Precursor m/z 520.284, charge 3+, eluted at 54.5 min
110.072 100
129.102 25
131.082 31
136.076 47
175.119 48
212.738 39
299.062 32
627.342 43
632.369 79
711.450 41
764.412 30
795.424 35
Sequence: RLIDEHYLVGSTR
Probability correct: 0.90
Competing matches: none
Elemental formula: C68H111N21O21; Share of listed intensity explained: 69%; Measured neutral mass: 1557.830 Da; Order not shown by the fragments: R1-E5, L8-T12
Fragment ions: 110.07 -> H immonium; 632.37 -> y6+; 175.12 -> y1+; 136.08 -> Y immonium; 627.34 -> b5+; 795.42 -> y7+; 764.41 -> b6+

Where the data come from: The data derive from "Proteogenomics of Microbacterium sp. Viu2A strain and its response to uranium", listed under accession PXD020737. Organism of origin: Microbacterium sp. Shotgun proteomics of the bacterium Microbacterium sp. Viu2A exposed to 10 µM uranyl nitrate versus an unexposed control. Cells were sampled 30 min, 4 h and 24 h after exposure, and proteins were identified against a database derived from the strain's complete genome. Sample details: strain: Viu2A. Digest: trypsin. For these measurements the instrument was Q Exactive HF.